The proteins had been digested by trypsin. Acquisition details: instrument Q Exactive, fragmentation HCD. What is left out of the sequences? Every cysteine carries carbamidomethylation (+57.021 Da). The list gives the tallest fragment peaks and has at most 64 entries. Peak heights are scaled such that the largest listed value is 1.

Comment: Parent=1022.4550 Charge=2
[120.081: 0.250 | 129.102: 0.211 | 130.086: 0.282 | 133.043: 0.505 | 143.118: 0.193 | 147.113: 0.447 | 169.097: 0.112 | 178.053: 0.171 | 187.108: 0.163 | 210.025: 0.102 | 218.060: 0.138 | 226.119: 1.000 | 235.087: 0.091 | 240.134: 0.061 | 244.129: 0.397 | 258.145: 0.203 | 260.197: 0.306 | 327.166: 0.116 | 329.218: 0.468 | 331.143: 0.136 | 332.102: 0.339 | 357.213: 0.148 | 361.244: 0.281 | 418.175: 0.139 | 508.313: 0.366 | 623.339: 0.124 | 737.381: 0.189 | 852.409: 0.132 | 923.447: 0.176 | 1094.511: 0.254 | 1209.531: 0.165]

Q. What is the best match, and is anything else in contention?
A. VSGLCGNFDGNADNDFTIK
Estimated confidence: 99%

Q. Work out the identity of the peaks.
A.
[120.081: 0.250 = imm F | 129.102: 0.211 = y1-H2O | 130.086: 0.282 = y1-NH3 | 133.043: 0.505 = imm C(cam) | 143.118: 0.193 = unassigned | 147.113: 0.447 = y1 | 169.097: 0.112 = b2-H2O | 178.053: 0.171 = unassigned | 187.108: 0.163 = b2 | 210.025: 0.102 = unassigned | 218.060: 0.138 = CG internal | 226.119: 1.000 = b3-H2O | 235.087: 0.091 = unassigned | 240.134: 0.061 = SGL-H2O internal | 244.129: 0.397 = b3 | 258.145: 0.203 = SGL internal | 260.197: 0.306 = y2 | 327.166: 0.116 = unassigned | 329.218: 0.468 = a4 | 331.143: 0.136 = GLC internal | 332.102: 0.339 = CGN internal | 357.213: 0.148 = b4 | 361.244: 0.281 = y3 | 418.175: 0.139 = SGLC internal | 508.313: 0.366 = y4 | 623.339: 0.124 = y5 | 737.381: 0.189 = y6 | 852.409: 0.132 = y7 | 923.447: 0.176 = y8 | 1094.511: 0.254 = y10 | 1209.531: 0.165 = y11]

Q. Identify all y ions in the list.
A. y1, y2, y3, y4, y5, y6, y7, y8, y10 and y11.